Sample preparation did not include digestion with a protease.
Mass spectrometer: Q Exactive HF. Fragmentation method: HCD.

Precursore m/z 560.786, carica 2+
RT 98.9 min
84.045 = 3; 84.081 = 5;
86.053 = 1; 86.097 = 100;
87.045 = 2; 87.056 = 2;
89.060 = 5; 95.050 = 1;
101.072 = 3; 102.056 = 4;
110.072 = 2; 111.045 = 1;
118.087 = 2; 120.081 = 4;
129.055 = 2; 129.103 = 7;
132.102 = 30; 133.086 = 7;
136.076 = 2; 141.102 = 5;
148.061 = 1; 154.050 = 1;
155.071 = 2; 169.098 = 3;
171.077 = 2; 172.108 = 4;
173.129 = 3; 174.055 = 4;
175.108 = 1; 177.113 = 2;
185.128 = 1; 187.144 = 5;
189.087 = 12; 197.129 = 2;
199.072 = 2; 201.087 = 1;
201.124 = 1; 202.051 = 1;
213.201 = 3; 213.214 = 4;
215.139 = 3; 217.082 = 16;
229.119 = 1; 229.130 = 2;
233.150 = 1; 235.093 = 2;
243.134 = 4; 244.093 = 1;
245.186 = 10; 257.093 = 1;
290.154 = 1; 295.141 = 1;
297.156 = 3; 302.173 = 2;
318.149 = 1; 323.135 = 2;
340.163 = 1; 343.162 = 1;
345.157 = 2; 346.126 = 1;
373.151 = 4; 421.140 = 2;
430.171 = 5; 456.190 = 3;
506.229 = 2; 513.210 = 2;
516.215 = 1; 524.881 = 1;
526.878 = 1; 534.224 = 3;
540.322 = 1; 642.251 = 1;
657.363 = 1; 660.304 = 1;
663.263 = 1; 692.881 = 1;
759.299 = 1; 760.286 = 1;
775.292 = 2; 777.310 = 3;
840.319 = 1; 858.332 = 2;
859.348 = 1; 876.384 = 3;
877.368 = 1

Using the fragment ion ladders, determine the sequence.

A neutral mass of 1119.557 Da follows from the precursor at m/z 560.786 with charge 2+.

b ladder as read from the N-terminus, with a proton (1.007) as the base:
b2 217.082: +216.075 = a gap that could be C + L/I, or D + T, or E + S
b4 421.140: +204.058 = a gap that could be C + T, or G + M(+15.99)
b5 534.224: +113.084 = L/I
b6 663.263: +129.039 = E
b7 777.310: +114.047 = N
b8 876.384: +99.074 = V
Mass difference, last b ion to MH+ minus H2O: 226.17 = perhaps L/I + L/I

Partial sequence: (216.075 Da)(204.058 Da)LENV(226.17 Da). L stands for leucine or isoleucine, which have the same mass.

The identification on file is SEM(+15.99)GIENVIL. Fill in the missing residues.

SE accounts for the 216.075 gap (calc. 216.075).
M(+15.99)G accounts for the 204.058 gap (calc. 204.057).
IL accounts for the 226.17 gap (calc. 226.168).
The whole peptide comes to 1119.548 Da, against 1119.557 measured.

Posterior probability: 99%
Peak assignments: immonium L/I (86.097) | y1 (132.102) | b2 (217.082) | a2 (189.087) | y2 (245.186) | internal IE (243.134) | immonium E (102.056) | b7 (777.310) | b5 (534.224) | immonium E-H2O (84.045) | b8 (876.384) | internal IE-CO (215.139) | b4 (421.140) | immonium N (87.056) | b2-H2O (199.072) | a5 (506.229) | b8-NH3 (859.348) | b7-NH3 (760.286) | internal EN (244.093) | b6 (663.263) | internal M(+15.99)GI (318.149) | b5-H2O (516.215) | b7-H2O (759.299) | internal ENV (343.162)